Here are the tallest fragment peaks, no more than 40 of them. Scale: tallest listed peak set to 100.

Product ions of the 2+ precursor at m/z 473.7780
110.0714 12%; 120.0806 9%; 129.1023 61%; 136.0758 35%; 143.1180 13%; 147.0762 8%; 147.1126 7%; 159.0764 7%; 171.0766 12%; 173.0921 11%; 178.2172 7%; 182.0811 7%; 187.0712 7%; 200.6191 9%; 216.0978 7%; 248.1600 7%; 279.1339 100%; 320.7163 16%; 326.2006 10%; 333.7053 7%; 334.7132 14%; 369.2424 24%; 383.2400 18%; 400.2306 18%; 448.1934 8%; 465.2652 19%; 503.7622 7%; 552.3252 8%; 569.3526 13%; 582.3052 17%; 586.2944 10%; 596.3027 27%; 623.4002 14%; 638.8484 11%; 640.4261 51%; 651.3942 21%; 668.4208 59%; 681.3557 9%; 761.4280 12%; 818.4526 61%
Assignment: KGIRNVPY
P(correct): 99%
Modified residues: none | Mass error: +1.9 ppm | Intensity explained: 56% | Bonds covered: 5 of 7 | Measured neutral mass: 945.541 Da
Peaks accounted for:
110.0714 12% <n/a>; 120.0806 9% <n/a>; 129.1023 61% <n/a>; 136.0758 35% <imm Y>; 143.1180 13% <n/a>; 147.0762 8% <n/a>; 147.1126 7% <n/a>; 159.0764 7% <n/a>; 171.0766 12% <n/a>; 173.0921 11% <n/a>; 178.2172 7% <n/a>; 182.0811 7% <y1>; 187.0712 7% <n/a>; 200.6191 9% <n/a>; 216.0978 7% <n/a>; 248.1600 7% <n/a>; 279.1339 100% <y2>; 320.7163 16% <n/a>; 326.2006 10% <b6-NH3(2+)>; 333.7053 7% <n/a>; 334.7132 14% <b6(2+)>; 369.2424 24% <n/a>; 383.2400 18% <b7(2+)>; 400.2306 18% <n/a>; 448.1934 8% <n/a>; 465.2652 19% <p-NH3(2+)>; 503.7622 7% <n/a>; 552.3252 8% <b5-NH3>; 569.3526 13% <b5>; 582.3052 17% <n/a>; 586.2944 10% <n/a>; 596.3027 27% <n/a>; 623.4002 14% <n/a>; 638.8484 11% <n/a>; 640.4261 51% <a6>; 651.3942 21% <b6-NH3>; 668.4208 59% <b6>; 681.3557 9% <n/a>; 761.4280 12% <y6>; 818.4526 61% <y7>

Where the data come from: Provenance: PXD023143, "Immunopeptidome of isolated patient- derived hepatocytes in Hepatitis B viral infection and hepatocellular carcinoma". Origin (species): Homo sapiens. Experimental condition: extract: HLA-I bound peptides (immunoprecipitation). The peptides under study were measured in the absence of a protease digestion step. Fragmentation: HCD; instrument: Orbitrap Fusion Lumos.